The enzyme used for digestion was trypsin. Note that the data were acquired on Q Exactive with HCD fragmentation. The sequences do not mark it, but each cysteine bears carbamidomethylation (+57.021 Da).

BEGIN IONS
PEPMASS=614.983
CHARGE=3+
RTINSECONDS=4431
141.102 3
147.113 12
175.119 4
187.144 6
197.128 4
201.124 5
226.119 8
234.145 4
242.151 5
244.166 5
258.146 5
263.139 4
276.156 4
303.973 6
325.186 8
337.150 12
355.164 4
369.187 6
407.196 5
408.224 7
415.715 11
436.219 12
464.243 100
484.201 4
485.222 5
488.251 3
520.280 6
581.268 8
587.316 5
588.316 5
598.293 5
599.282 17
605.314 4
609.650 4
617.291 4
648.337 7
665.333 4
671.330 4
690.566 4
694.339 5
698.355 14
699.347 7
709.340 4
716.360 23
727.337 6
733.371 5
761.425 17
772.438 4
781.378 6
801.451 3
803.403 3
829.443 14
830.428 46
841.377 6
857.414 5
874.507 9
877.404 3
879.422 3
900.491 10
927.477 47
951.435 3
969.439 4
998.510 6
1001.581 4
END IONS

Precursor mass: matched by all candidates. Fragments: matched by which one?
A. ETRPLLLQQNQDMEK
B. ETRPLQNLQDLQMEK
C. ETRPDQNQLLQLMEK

ETRPDQNQLLQLMEK (C). The b and y ion matches total 3 for A, 4 for B and 12 for C.

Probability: 0.99
Identified fragments: 599.28 [b5] | 761.43 [y6] | 147.11 [y1] | 874.51 [y7] | 581.27 [b5-18] | 648.34 [y5] | 699.35 [a6] | 520.28 [y4] | 727.34 [b6] | 841.38 [b7] | 369.19 [b3-18] | 485.22 [b8^2] | 258.15 [y2-18] | 407.20 [y3] | 276.16 [y2] | 355.16 [b6-18^2] | 969.44 [b8] | 951.44 [b8-18]